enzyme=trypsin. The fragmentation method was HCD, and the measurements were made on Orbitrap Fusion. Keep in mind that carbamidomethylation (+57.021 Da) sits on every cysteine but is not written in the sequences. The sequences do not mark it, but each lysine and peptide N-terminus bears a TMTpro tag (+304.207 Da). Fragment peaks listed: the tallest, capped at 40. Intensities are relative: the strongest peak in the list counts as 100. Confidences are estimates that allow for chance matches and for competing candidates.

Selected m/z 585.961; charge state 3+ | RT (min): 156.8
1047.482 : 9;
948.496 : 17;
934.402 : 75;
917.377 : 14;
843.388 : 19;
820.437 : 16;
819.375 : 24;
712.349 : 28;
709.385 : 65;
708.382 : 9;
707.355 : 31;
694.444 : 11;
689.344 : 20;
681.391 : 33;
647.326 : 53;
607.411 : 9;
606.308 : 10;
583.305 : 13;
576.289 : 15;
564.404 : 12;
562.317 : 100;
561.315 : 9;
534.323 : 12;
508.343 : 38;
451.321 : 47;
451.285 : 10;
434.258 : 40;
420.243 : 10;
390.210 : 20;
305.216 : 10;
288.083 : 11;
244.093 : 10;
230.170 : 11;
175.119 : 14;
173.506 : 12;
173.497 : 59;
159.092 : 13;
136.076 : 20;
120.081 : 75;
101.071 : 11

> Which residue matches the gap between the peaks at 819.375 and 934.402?
The gap comes to 115.027. The residue that fits is aspartate (D), residue mass 115.027.

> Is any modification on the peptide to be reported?
No, nothing to report.

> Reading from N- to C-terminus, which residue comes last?
Arginine (R).

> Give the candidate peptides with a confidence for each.
EQFLDGDAWTNR, probability 99%

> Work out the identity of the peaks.
101.071: imm Q, 120.081: imm F, 159.092: imm W, 175.119: y1+, 244.093: internal GDA, 288.083: internal DGD, 305.216: whole tag, 390.210: y3+, 434.258: b1+, 534.323: a2+, 562.317: b2+, 576.289: y4+, 647.326: y5+, 681.391: a3+, 709.385: b3+, 819.375: y7+, 917.377: y8-NH3+, 934.402: y8+, 1047.482: y9+

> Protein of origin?
Calreticulin (Calr, P14211), residues 25 to 36.

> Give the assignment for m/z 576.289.
The m/z 576.289 peak is y4+, meaning the last 4 residues (WTNR), charge 1+.